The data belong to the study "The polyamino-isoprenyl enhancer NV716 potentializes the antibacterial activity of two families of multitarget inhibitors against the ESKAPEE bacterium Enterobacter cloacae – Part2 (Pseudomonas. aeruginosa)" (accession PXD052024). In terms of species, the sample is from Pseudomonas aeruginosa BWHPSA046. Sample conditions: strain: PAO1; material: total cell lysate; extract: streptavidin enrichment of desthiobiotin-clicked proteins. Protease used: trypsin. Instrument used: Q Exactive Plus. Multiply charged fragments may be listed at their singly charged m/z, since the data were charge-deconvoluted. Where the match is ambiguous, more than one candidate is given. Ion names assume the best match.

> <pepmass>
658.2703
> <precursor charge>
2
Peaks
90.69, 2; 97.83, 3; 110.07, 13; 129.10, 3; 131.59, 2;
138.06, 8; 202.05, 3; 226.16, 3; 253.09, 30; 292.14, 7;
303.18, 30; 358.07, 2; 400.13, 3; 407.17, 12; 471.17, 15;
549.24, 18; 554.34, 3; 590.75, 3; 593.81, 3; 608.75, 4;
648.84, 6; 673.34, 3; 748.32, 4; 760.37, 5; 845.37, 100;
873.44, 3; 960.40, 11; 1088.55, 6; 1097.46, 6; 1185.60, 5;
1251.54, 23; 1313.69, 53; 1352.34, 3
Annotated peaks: none made
ID: no peptide assigned
Observed mass: 1314.526 Da